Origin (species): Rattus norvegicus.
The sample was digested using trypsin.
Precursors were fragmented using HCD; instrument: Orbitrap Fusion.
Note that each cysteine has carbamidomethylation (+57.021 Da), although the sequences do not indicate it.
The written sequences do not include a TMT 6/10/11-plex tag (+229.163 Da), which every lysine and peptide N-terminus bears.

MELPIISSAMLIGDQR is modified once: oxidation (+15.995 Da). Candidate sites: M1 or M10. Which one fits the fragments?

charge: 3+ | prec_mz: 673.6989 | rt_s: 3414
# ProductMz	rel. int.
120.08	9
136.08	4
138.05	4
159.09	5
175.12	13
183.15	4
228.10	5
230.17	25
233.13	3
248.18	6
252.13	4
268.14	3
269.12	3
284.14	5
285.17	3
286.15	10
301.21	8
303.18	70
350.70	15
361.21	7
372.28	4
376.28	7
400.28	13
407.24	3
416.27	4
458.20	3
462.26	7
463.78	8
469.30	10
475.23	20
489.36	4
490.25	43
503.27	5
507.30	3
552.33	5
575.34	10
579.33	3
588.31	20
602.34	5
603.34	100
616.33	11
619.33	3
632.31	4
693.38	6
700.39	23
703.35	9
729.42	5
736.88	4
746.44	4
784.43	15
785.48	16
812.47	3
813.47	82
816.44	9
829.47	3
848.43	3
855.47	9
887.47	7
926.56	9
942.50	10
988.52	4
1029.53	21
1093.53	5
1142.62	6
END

M10 bears the modification, and the peptide is MELPIISSAM[Oxidation]LIGDQR. It is M10, and not M1, that fits b2 at 490.25, b3 at 603.34 and b5 at 813.47.

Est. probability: 0.99
Fragment ions:
y1	175.12
intact tag	230.17
y2-H2O	285.17
y2-NH3	286.15
y2	303.18
b1	361.21
y4-NH3	458.20
a2	462.26
y4	475.23
b2	490.25
a3	575.34
y5	588.31
b3	603.34
b4	700.39
y7-CH4SO	784.43
a5	785.48
b5	813.47
y7	848.43
y8-CH4SO	855.47
b6	926.56
y9-CH4SO	942.50
y10-CH4SO	1029.53
y10	1093.53
y11-CH4SO	1142.62